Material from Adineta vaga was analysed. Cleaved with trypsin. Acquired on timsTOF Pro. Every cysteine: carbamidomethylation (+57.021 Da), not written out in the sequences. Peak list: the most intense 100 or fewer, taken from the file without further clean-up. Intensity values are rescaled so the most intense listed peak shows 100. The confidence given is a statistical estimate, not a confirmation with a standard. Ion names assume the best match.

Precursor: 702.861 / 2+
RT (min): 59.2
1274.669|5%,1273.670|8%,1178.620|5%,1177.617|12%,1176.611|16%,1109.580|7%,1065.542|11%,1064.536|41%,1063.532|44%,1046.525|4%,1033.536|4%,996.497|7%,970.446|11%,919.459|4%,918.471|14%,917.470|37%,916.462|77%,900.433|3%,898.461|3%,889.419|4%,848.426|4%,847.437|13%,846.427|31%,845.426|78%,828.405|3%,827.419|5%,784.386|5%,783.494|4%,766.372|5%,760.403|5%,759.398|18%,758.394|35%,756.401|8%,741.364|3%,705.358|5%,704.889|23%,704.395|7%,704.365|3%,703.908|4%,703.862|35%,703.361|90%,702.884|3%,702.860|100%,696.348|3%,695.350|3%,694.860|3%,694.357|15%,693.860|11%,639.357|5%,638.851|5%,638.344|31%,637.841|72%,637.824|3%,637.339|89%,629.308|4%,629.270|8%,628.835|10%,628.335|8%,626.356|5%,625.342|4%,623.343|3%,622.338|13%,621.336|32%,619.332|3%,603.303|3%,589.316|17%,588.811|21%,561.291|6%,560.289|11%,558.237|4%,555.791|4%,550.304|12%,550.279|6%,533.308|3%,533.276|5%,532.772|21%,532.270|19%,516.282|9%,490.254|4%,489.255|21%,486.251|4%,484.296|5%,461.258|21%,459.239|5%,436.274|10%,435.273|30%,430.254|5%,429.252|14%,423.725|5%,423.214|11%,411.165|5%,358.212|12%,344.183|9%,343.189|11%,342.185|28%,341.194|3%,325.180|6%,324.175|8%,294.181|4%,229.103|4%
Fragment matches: y3 435.273, y4 550.304, y5 621.336, y6 758.394, y7 845.426, y7++ 423.214, y8 916.462, y9 1063.532, y9++ 532.270, y10 1176.611, y10++ 588.811, y11 1273.670, y11++ 637.339, b2 229.103, b3 342.185, b4 489.255, b5 560.289, b7 784.386, b9 970.446, y6-NH3 741.364, y7-H2O 827.419, y7-NH3 828.405, y8-H2O 898.461, y11-H2O++ 628.335, b3-H2O 324.175, b6-H2O 629.308, b7-H2O 766.372, a4 461.258, p-H2O++ 693.860, p++ 702.860, internal-PLF 358.212, internal-SHAD 411.165, internal-PLFA 429.252, internal-PLFAS 516.282, b3 13C 343.189, internal-PLFA 13C 430.254, y3 13C 436.274, b4 13C 490.254, y9++ 13C 532.772, y9++ 13C2 533.276, b5 13C 561.291, y10++ 13C 589.316, y5 13C 622.338, y5 13C2 623.343, y11-H2O++ 13C 628.835, y11++ 13C 637.841, y11++ 13C2 638.344, y11++ 13C3 638.851, p-H2O++ 13C 694.357, p-H2O++ 13C2 694.860, p++ 13C 703.361, p++ 13C2 703.862, p++ 13C3 704.365, y6 13C 759.398, y6 13C2 760.403, y7 13C 846.427, y7 13C2 847.437, y8 13C 917.470, y8 13C2 918.471, y9 13C 1064.536, y9 13C2 1065.542, y10 13C 1177.617, y10 13C2 1178.620, y11 13C 1274.669
Call: MPLFASHADFLR
Certainty: firm, 99%
Mods: none
Calculated mass: 1403.7020 Da